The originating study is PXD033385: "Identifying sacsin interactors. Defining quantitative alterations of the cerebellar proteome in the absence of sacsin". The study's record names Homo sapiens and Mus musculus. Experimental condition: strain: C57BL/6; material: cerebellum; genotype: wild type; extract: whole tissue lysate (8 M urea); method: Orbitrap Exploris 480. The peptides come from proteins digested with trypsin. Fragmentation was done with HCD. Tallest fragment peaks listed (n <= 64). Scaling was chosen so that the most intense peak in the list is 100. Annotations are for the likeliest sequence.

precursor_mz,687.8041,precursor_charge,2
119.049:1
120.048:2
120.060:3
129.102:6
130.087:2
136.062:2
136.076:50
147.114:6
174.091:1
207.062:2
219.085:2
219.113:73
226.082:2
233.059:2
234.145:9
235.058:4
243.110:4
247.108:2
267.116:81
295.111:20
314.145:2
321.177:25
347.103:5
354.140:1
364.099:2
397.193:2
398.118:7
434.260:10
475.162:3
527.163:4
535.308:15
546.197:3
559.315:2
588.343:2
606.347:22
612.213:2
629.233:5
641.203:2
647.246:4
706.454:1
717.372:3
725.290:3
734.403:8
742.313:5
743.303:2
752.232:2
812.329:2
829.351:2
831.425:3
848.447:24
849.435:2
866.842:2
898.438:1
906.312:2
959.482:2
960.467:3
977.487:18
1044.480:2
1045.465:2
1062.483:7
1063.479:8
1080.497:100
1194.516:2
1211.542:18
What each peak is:
- y1, 147.114
- y2, 234.145
- y3, 321.177
- y4, 434.260
- y5, 535.308
- y6, 606.347
- y7, 734.403
- y8, 848.447
- y9, 977.487
- y10, 1080.497
- y11, 1211.542
- b2, 295.111
- b3, 398.118
- b4, 527.163
- b5, 641.203
- y1-H2O, 129.102
- y1-NH3, 130.087
- y7-NH3, 717.372
- y8-NH3, 831.425
- y9-H2O, 959.482
- y9-NH3, 960.467
- y10-H2O, 1062.483
- y10-NH3, 1063.479
- y11-NH3, 1194.516
- b6-NH3, 752.232
- a2, 267.116
- internal-MC-CO, 207.062
- internal-CE, 233.059
- internal-MC, 235.058
- internal-NQ, 243.110
- internal-NQA, 314.145
- internal-CEN, 347.103
- internal-MCE, 364.099
- internal-CENQ, 475.162
- Imm-Y, 136.076
Matches:
1) YMCENQATISSK, confident
Mods: none
Molecular formula: C56H91N15O21S2
Mass error: -1.4 ppm
Matched intensity: 78%
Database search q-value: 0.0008
From protein: Albumin (Alb, P07724)
Neutral mass: 1373.594 Da
Stretches of unproven order: none